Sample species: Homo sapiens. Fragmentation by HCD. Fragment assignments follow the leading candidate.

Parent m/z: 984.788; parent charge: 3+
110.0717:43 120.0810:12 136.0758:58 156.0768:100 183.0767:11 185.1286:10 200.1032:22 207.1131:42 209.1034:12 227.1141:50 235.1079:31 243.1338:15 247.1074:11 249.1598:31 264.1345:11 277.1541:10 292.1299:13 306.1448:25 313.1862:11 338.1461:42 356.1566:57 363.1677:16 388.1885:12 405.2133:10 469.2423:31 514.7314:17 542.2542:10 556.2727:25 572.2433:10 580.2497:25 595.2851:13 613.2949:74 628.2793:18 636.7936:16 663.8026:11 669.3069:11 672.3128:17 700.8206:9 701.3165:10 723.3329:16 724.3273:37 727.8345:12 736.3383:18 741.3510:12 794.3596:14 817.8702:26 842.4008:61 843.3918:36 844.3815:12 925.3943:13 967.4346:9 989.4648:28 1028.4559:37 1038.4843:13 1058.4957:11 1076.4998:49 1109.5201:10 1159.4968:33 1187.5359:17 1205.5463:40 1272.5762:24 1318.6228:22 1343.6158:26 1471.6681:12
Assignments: [(156.0768, "y1+ +H"), (227.1141, "y2+ +A"), (356.1566, "y3+ +E"), (469.2423, "y4+ +I"), (556.2727, "y5+ +S"), (613.2949, "y6+ +G"), (741.3510, "y7+ +Q"), (842.4008, "y8+ +T"), (989.4648, "y9+ +F"), (1076.4998, "y10+ +S"), (1205.5463, "y11+ +E"), (1318.6228, "y12+ +I"), (235.1079, "b2+ +AY"), (306.1448, "b3+ +A"), (1028.4559, "b10+"), (514.7314, "b10++"), (1159.4968, "b11+ +M"), (580.2497, "b11++"), (1272.5762, "b12+ +L"), (636.7936, "b12++"), (1343.6158, "b13+ +A"), (672.3128, "b13++"), (1471.6681, "b14+ +Q"), (736.3383, "b14++"), (817.8702, "b15++ +Y"), (209.1034, "y2-H2O+"), (338.1461, "y3-H2O+"), (595.2851, "y6-H2O+"), (724.3273, "y7-NH3+"), (1058.4957, "y10-H2O+"), (1187.5359, "y11-H2O+"), (628.2793, "b12-NH3++"), (663.8026, "b13-NH3++"), (727.8345, "b14-NH3++"), (207.1131, "a2+"), (185.1286, "LA internal"), (200.1032, "AQ internal"), (243.1338, "IE internal"), (249.1598, "YI-CO internal"), (264.1345, "QY-CO internal"), (277.1541, "YI internal"), (292.1299, "QY internal"), (313.1862, "LAQ internal"), (363.1677, "AQY internal"), (405.2133, "QYI internal"), (110.0717, "imm(H)"), (120.0810, "imm(F)"), (136.0758, "imm(Y)")]
Likeliest peptide: AYAANSHQGQMLAQYIESFTQGSIEAH (0.99)
Modified residues: none
Calculated mass: 2951.3508 Da
Matched intensity: 87%
Protein: Dipeptidyl peptidase 3 (DPP3, Q9NY33)
Taxon: Homo sapiens